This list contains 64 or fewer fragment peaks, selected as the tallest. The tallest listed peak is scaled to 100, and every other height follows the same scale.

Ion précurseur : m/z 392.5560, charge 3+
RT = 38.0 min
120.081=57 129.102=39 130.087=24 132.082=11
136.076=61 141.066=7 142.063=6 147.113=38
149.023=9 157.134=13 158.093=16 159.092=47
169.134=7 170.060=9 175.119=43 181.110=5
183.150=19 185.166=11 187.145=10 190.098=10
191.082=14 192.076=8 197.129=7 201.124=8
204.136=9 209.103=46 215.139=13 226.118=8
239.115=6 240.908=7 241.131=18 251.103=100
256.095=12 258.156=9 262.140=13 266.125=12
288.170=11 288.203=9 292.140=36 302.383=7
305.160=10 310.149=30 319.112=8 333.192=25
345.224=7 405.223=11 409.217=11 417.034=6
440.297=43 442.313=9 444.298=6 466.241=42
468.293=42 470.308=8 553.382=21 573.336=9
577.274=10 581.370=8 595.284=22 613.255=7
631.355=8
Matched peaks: 175.12 y1 +R | 409.22 y3 +SF | 466.24 y4 +G | 595.28 y5 +E | 258.16 b2 +TR | 468.29 b4 +PL | 158.09 y1-NH3 | 305.16 y2-NH3 | 577.27 y5-H2O | 241.13 b2-NH3 | 440.30 a4 | 120.08 F immonium
Assignment: TRPLLEGSFR
Estimated probability: 99%
Mods: none
Molecular formula: C52H86N16O15
Monoisotopic mass: 1174.6459 Da
Error: +0.3 ppm
Matched intensity: 28%
Cleavages seen: 6 of 9
Residues whose order the peaks leave open: T1-R2, P3-L4, S8-F9

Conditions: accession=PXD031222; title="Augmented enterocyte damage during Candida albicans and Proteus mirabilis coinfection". The study covers Candida albicans and Proteus mirabilis HI4320. Experimental condition: strain: HI4320; medium: KBM cell culture medium; treatment: none (unconditioned medium); time: 5 h. The enzyme used for digestion was trypsin. Spectra from Q Exactive HF.